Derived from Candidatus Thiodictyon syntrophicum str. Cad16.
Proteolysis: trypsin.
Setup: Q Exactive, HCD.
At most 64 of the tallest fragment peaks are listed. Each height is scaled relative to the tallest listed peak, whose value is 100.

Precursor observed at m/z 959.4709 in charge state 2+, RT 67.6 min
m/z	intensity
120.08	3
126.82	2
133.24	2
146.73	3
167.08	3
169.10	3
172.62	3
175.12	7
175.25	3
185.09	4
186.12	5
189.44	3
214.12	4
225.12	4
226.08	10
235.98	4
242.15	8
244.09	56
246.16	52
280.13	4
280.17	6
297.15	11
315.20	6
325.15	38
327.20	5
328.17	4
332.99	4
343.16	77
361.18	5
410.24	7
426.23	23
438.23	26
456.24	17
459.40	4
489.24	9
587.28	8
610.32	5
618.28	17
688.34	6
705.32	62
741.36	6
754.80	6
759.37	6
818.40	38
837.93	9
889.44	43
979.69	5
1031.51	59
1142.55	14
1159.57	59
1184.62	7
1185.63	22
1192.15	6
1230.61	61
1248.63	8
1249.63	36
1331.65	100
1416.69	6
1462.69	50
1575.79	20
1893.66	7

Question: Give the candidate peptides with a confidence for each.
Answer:
1. ENVLMTAQAAALSEQDAR	very high, 99%

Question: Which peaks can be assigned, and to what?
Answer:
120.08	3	unassigned
126.82	2	unassigned
133.24	2	unassigned
146.73	3	unassigned
167.08	3	unassigned
169.10	3	unassigned
172.62	3	unassigned
175.12	7	y1
175.25	3	unassigned
185.09	4	unassigned
186.12	5	int. NV-CO
189.44	3	unassigned
214.12	4	int. NV
225.12	4	unassigned
226.08	10	b2-H2O
235.98	4	unassigned
242.15	8	unassigned
244.09	56	b2
246.16	52	y2
280.13	4	unassigned
280.17	6	unassigned
297.15	11	unassigned
315.20	6	unassigned
325.15	38	b3-H2O
327.20	5	int. NVL
328.17	4	unassigned
332.99	4	unassigned
343.16	77	b3
361.18	5	y3
410.24	7	unassigned
426.23	23	unassigned
438.23	26	b4-H2O
456.24	17	b4
459.40	4	unassigned
489.24	9	y4
587.28	8	b5
610.32	5	unassigned
618.28	17	y5
688.34	6	b6
705.32	62	y6
741.36	6	b7-H2O
754.80	6	unassigned
759.37	6	b7
818.40	38	y7
837.93	9	y16^2
889.44	43	y8
979.69	5	unassigned
1031.51	59	y10
1142.55	14	y11-NH3
1159.57	59	y11
1184.62	7	unassigned
1185.63	22	unassigned
1192.15	6	unassigned
1230.61	61	y12
1248.63	8	unassigned
1249.63	36	unassigned
1331.65	100	y13
1416.69	6	unassigned
1462.69	50	y14
1575.79	20	y15
1893.66	7	unassigned

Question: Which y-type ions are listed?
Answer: y1, y2, y3, y4, y5, y6, y7, y8, y10, y11, y12, y13, y14, y15 and y16.

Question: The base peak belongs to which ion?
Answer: m/z 1331.65 is due to y13, that is, the last 13 residues (TAQAAALSEQDAR), charge 1+.

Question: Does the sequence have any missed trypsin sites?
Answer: Zero.

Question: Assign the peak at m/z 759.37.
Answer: m/z: 759.37 | Ion: b7 | Description: the first 7 residues (ENVLMTA), charge 1+